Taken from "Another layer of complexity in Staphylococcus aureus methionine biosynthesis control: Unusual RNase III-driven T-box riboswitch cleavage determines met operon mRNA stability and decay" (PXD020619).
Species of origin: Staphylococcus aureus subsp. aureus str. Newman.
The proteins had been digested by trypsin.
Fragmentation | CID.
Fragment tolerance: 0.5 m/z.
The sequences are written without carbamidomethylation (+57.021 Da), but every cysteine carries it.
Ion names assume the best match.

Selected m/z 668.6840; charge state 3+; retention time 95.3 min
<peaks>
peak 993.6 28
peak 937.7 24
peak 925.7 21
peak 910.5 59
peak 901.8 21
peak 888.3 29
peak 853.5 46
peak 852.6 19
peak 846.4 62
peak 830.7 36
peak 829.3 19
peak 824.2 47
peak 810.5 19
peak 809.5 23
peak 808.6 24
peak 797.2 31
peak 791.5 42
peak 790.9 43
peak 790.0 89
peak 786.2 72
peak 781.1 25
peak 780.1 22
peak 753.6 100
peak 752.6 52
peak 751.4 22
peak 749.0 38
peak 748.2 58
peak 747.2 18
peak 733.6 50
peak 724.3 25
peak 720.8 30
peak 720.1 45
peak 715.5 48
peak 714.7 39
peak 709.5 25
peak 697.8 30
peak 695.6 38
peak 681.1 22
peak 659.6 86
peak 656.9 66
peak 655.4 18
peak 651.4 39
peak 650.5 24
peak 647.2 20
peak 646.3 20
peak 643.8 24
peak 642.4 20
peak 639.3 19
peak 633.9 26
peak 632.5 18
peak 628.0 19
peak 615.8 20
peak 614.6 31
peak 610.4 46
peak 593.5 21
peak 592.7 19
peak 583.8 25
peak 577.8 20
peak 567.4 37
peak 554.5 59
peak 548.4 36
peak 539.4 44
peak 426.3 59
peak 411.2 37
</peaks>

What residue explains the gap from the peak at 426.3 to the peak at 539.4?
The interval measures 113.1 and matches leucine or isoleucine (L/I), residue mass 113.1.

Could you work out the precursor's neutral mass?
2003.030 Da, the result of (m/z minus 1.00728) times 3.

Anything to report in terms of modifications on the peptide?
Yes. Reportable: a heavy SILAC label on K1 and a heavy SILAC label on R17.

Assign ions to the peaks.
y3 +LQR[Label:13C(6)15N(4)] (426.3); y4 +L (539.4); y5 +A (610.4); y7 +DQ (853.5); b6 (751.4); b8 +LE (993.6); b11^2 +SAD (633.9); b12^2 +Q (697.8); b13^2 +A (733.6); b14^2 +L (790.0); b16^2 +LQ (910.5); b14-H2O^2 (781.1); b15^2 or b7-H2O (846.4)

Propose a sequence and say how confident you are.
1. K[Label:13C(6)15N(2)]QELEDLESADQALLQR[Label:13C(6)15N(4)], 0.99

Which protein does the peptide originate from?
DNA repair protein RecN (recN, A0A0H3KCW4), residues 173 to 189.

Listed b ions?
b6, b8, b11, b12, b13, b14 and b16.